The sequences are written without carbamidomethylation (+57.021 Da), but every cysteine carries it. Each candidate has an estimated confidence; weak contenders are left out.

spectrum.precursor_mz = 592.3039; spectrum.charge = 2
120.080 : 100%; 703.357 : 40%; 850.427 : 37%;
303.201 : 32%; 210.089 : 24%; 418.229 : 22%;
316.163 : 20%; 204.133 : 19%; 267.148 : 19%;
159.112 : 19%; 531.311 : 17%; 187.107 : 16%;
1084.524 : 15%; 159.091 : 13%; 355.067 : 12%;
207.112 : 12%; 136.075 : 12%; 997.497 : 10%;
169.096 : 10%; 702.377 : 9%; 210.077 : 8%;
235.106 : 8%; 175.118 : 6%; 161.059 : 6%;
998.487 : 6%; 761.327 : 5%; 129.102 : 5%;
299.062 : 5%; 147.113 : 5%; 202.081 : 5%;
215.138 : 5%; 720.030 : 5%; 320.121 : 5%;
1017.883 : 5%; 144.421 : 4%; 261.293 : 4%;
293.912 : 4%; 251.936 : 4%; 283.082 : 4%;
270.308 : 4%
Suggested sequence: VSFFGDLDVGK
Probability correct: 99%
Modified residues: none
Chemical formula: C55H82N12O17
Calculated mass: 1182.5921 Da
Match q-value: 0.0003
Observed mass: 1182.593 Da
Fragment annotation: 120.080 Imm-F; 129.102 y1-H2O; 147.113 y1; 159.112 a2; 169.096 b2-H2O; 187.107 b2; 204.133 y2; 207.112 int(SF-CO); 235.106 int(SF); 303.201 y3; 316.163 b3-H2O; 320.121 int(FGD); 418.229 y4; 531.311 y5; 703.357 y7; 850.427 y8; 997.497 y9; 1084.524 y10

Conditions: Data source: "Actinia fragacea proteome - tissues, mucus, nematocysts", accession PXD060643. Sample: Actinia fragacea. The proteins were cleaved with trypsin. Run on Q Exactive HF.